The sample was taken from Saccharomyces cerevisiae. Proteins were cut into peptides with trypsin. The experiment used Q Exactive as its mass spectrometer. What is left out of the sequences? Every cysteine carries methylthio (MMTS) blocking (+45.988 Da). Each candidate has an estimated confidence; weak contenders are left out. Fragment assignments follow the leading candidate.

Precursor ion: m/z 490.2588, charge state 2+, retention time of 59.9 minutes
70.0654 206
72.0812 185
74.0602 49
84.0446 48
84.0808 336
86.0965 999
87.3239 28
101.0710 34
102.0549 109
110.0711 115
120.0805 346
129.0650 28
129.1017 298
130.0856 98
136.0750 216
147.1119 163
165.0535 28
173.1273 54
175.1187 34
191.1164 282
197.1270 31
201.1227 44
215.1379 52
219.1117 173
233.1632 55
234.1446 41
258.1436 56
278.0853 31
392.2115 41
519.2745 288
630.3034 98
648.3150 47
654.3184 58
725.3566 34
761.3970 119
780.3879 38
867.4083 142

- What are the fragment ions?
  86.0965 = L/I immonium, 120.0805 = F immonium, 84.0808 = K-NH3 immonium, 129.1017 = y1-H2O, 519.2745 = y5, 191.1164 = a2, 70.0654 = P immonium, 219.1117 = b2, 147.1119 = y1, 761.3970 = y7, 102.0549 = E immonium, 130.0856 = y1-NH3, 630.3034 = y6-H2O, 74.0602 = T immonium, 84.0446 = E-H2O immonium, 648.3150 = y6, 234.1446 = y2

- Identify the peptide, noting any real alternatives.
  AFLEPSTSK 0.99

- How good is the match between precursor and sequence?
  The error is +0.9 ppm relative to the theoretical m/z of 490.2584.

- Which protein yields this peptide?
  DOCK-like protein 1 (DCK1, Q06409), residues 1752 to 1760.

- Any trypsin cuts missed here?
  No missed sites.